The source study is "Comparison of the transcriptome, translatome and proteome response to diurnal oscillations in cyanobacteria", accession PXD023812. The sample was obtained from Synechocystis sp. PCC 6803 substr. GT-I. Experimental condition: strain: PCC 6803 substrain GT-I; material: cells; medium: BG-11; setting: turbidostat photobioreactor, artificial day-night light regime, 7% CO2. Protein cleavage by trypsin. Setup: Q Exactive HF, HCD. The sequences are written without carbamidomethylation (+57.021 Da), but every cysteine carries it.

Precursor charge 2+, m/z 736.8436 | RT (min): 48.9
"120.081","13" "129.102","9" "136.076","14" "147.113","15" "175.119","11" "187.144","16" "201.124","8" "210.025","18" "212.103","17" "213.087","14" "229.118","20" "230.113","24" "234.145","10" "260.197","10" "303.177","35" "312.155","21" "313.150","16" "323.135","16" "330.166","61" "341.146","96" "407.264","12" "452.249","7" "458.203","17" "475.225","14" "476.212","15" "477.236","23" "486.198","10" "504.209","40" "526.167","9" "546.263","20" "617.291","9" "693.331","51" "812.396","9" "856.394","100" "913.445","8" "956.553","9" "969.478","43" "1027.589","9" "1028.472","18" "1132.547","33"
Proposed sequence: (+26)-EGQYLYFAGDGAR
Probability: 90%
Calculated monoisotopic mass: 1471.6732 Da; From protein: Acetyl-coenzyme A synthetase (acsA, Q55404); Position in protein: 501-513; Species: Synechocystis sp.; Observed mass: 1471.673 Da
Peak identities:
"120.081","13"[Imm-F] "129.102","9"[?] "136.076","14"[Imm-Y] "147.113","15"[?] "175.119","11"[y1] "187.144","16"[?] "201.124","8"[?] "210.025","18"[?] "212.103","17"[?] "213.087","14"[b2] "229.118","20"[?] "230.113","24"[?] "234.145","10"[?] "260.197","10"[?] "303.177","35"[y3] "312.155","21"[?] "313.150","16"[a3] "323.135","16"[b3-H2O] "330.166","61"[?] "341.146","96"[b3] "407.264","12"[?] "452.249","7"[?] "458.203","17"[y5-NH3] "475.225","14"[y5] "476.212","15"[a4] "477.236","23"[?] "486.198","10"[b4-H2O] "504.209","40"[b4] "526.167","9"[?] "546.263","20"[y6] "617.291","9"[b5] "693.331","51"[y7] "812.396","9"[?] "856.394","100"[y8] "913.445","8"[?] "956.553","9"[?] "969.478","43"[y9] "1027.589","9"[?] "1028.472","18"[?] "1132.547","33"[y10]